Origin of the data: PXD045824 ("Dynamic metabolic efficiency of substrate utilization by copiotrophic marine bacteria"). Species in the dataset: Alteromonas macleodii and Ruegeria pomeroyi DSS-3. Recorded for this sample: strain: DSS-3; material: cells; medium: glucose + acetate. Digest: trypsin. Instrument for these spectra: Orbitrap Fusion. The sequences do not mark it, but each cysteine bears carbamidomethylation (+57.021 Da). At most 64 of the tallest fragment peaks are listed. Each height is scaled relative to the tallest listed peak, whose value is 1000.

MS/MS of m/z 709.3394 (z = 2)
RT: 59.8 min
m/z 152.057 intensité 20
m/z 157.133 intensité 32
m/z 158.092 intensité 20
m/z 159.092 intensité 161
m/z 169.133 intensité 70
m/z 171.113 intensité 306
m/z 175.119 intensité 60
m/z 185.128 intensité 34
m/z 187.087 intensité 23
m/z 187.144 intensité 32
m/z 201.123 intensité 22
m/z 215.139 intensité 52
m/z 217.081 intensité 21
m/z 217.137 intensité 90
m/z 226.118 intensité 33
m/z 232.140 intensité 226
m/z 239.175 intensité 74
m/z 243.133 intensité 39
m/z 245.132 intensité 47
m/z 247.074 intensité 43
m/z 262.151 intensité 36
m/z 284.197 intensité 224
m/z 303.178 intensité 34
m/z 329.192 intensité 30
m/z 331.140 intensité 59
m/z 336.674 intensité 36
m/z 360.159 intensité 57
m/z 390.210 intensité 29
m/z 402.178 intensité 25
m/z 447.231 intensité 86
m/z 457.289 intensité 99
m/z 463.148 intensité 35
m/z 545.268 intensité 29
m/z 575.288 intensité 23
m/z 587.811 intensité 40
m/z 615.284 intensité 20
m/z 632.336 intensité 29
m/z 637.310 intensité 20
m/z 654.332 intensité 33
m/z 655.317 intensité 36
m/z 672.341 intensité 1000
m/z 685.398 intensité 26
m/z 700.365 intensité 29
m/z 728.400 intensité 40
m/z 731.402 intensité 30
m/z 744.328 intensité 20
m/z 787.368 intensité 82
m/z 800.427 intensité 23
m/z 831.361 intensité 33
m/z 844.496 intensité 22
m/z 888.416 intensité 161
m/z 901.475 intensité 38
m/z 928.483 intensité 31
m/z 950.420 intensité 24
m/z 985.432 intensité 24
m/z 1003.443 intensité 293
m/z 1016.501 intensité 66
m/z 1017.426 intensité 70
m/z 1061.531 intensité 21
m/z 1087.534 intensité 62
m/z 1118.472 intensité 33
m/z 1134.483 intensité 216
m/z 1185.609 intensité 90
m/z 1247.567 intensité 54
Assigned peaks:
- y1 +R, 175.119
- y2 +G, 232.140
- y3 +A, 303.178
- y4 +S, 390.210
- y5 +G, 447.231
- y6 +Q, 575.288
- y7 +P, 672.341
- y7(2+), 336.674
- y8 +D, 787.368
- y9 +T, 888.416
- y10 +D, 1003.443
- y11 +M, 1134.483
- y12 +L, 1247.567
- b2 +VA, 171.113
- b3 +L, 284.197
- y1-NH3, 158.092
- y7-H2O, 654.332
- y7-NH3, 655.317
- y10-H2O, 985.432
- y12-H2O(2+), 615.284
- internal AL-CO, 157.133
- internal AL, 185.128
- internal DT, 217.081
- internal LM-CO, 217.137
- internal PQ, 226.118
- internal LM, 245.132
- internal MD, 247.074
- internal LMD, 360.159
- internal MDTD, 463.148
Interpretation: VALMDTDPQGSAGR (confidence 0.99)
Theoretical neutral mass: 1416.6667 Da | Precursor mass error: -1.7 ppm | Explained intensity: 69% | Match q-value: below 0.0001 | Taxon: Ruegeria pomeroyi | Precursor neutral mass: 1416.664 Da